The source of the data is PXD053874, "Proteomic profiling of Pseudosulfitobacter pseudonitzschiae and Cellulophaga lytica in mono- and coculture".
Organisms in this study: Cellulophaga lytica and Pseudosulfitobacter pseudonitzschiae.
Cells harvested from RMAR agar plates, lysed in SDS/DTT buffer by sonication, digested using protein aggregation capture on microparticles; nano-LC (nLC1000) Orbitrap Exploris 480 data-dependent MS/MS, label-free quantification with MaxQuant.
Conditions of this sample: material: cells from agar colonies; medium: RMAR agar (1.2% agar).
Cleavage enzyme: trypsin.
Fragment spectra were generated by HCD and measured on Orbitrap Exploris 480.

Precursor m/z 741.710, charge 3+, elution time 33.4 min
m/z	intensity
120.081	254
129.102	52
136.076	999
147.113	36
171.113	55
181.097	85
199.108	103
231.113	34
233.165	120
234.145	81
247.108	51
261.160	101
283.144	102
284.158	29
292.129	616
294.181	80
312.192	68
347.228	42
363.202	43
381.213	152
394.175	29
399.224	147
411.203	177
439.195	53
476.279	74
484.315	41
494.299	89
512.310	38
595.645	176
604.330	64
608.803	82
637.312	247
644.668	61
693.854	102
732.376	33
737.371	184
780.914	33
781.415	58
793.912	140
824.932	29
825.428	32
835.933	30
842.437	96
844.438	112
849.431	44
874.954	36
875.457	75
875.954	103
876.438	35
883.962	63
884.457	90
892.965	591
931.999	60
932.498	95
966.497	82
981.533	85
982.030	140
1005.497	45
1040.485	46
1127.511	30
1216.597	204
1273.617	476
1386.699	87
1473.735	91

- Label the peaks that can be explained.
  - 147.113: y1 +K
- 234.145: y2 +S
- 347.228: y3 +L
- 604.330: y5 +QE
- 842.437: y7 +TH
- 1005.497: y8 +Y
- 1216.597: y10 +PN
- 608.803: y10²⁺
- 1273.617: y11 +G
- 637.312: y11²⁺
- 1386.699: y12 +I
- 693.854: y12²⁺
- 1473.735: y13 +S
- 737.371: y13²⁺
- 793.912: y14²⁺ +L
- 844.438: y15²⁺ +T
- 892.965: y16²⁺ +P
- 966.497: y17²⁺ +F
- 644.668: y17³⁺
- 292.129: b3 +AGY
- 439.195: b4 +F
- 129.102: y1-H2O
- 883.962: y16-H2O²⁺
- 884.457: y16-NH3²⁺
- 732.376: b7-H2O
- 411.203: a4
- 171.113: int. IG
- 181.097: int. PT-H2O
- 199.108: int. PT
- 294.181: int. PTL-H2O
- 312.192: int. PTL
- 399.224: int. PTLS
- 512.310: int. PTLSI
- 120.081: imm. F
- 136.076: imm. Y

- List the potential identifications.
  AGYFPTLSIGPNYTHQELSK (high)